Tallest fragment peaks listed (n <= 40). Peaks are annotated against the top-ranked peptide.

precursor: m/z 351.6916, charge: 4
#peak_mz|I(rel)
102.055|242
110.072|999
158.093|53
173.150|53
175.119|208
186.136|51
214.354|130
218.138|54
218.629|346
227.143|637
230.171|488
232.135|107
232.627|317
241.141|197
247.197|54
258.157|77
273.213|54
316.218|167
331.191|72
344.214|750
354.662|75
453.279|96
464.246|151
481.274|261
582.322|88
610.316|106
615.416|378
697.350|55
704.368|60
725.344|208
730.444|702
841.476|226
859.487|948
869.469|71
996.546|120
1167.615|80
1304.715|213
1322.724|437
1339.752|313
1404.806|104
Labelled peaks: y1 at 175.119 | y3³⁺ at 227.143 | b1 at 344.214 | b2 at 481.274 | b2²⁺ at 241.141 | b3 at 610.316 | b4 at 725.344 | y1-NH3 at 158.093 | y2-CH4SO at 258.157 | y3-CH4SO at 615.416 | y4-CH4SO at 730.444 | y5-CH4SO at 859.487 | y6-CH4SO at 996.546 | b2-NH3 at 464.246 | b2-H2O²⁺ at 232.135 | b2-NH3²⁺ at 232.627 | b4-NH3²⁺ at 354.662 | a1 at 316.218 | a2 at 453.279 | a3 at 582.322 | a4 at 697.350 | imm E at 102.055 | imm H at 110.072 | tag ion at 230.171
ID: (tmt)-NHEDK(tmt)M(ox)R (prob. 98%)
Modifications: a TMT 6/10/11-plex tag on the N-terminus, a TMT 6/10/11-plex tag on K5 and oxidation on M6 | Monoisotopic mass: 1402.7393 Da | Precursor error: -1.4 ppm | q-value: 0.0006 | From protein: EH domain-containing protein 3 (EHD3, Q9NZN3) | Order not fixed by the main ion series: K5-M6

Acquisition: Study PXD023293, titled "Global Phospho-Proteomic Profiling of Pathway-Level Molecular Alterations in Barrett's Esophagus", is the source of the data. Taxon: Homo sapiens. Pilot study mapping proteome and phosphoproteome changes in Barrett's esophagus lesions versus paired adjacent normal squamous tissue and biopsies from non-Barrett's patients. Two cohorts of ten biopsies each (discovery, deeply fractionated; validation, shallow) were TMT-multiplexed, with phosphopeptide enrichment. Sample conditions: material: esophageal biopsy; multiplexed: Barrett's esophagus, paired adjacent normal and non-Barrett's control biopsies. Enzyme: trypsin. Data were collected on Q Exactive HF-X. The peak lists were processed by MaxQuant, which moves fragments of known charge to their 1+ m/z.